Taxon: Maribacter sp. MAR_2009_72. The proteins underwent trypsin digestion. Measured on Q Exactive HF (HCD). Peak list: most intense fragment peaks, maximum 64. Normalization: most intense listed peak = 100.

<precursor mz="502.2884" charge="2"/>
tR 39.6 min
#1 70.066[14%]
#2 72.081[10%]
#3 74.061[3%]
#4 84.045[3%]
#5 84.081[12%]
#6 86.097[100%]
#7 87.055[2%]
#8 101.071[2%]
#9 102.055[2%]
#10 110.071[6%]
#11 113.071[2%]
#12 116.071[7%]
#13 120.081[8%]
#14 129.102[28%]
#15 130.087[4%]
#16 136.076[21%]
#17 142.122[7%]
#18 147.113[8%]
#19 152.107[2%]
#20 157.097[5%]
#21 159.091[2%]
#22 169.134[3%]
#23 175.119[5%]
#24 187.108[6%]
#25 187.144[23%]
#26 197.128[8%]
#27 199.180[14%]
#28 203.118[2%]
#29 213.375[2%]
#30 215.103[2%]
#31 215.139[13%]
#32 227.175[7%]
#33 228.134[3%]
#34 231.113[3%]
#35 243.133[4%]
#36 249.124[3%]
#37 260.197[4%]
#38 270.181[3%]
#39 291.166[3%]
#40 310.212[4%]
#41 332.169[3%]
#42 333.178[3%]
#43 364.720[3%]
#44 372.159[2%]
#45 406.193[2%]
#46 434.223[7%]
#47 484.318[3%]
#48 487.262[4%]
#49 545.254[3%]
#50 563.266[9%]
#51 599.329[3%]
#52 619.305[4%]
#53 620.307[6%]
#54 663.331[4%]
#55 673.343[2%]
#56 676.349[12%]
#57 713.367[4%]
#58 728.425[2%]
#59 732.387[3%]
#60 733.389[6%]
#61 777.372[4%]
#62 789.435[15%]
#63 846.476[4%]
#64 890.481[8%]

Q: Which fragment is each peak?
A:
mz,ion
74.061,imm. T
84.045,imm. E-H2O
84.081,imm. K-NH3
86.097,imm. L/I
102.055,imm. E
129.102,y1-H2O
130.087,y1-NH3
147.113,y1
187.144,a2
197.128,b2-H2O
199.180,int. LL-CO
215.139,b2
227.175,int. LL
243.133,int. LE
310.212,b3-H2O
333.178,y3
434.223,y4
545.254,y5-H2O
563.266,y5
676.349,y6
728.425,b7
789.435,y7
890.481,y8

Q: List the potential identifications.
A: ITLLETGEK 99%

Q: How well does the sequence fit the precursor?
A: The error is +2.5 ppm relative to the theoretical m/z of 502.2871.

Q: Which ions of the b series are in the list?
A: b2 and b7.

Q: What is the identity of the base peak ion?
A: The peak at m/z 86.097 is assigned to imm. L/I, which represents the immonium ion of leucine or isoleucine.